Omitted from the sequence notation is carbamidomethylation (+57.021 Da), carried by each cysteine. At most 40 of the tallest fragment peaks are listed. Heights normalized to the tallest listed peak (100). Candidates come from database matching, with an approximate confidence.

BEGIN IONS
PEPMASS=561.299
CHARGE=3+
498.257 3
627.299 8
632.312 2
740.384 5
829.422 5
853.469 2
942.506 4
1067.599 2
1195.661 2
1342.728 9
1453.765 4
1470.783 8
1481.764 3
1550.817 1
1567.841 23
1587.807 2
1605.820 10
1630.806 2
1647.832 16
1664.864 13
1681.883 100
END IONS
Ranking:
* NPQFQK[+86.0368]LLEWHR (prob. 90%)
Modifications: hydroxyisobutyrylation on K6
Monoisotopic mass: 1680.8736 Da
Intensity explained: 79%
Neutral mass: 1680.875 Da
Order not fixed by the main ion series: W10-R12
Peak annotations:
- 498.257: y3+
- 627.299: y4+
- 740.384: y5+
- 853.469: y6+
- 1067.599: y7+
- 1195.661: y8+
- 1342.728: y9+
- 1470.783: y10+
- 1567.841: y11+
- 829.422: b6+
- 942.506: b7+
- 1453.765: y10-NH3+
- 1550.817: y11-NH3+
- 1681.883: p+

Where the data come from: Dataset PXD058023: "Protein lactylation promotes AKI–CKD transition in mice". The sample under study is from Mus musculus. Sample conditions: material: kidney. The enzyme used for digestion was trypsin. The spectra were recorded on timsTOF Pro. Charge deconvolution was applied to those fragments whose charge was readable.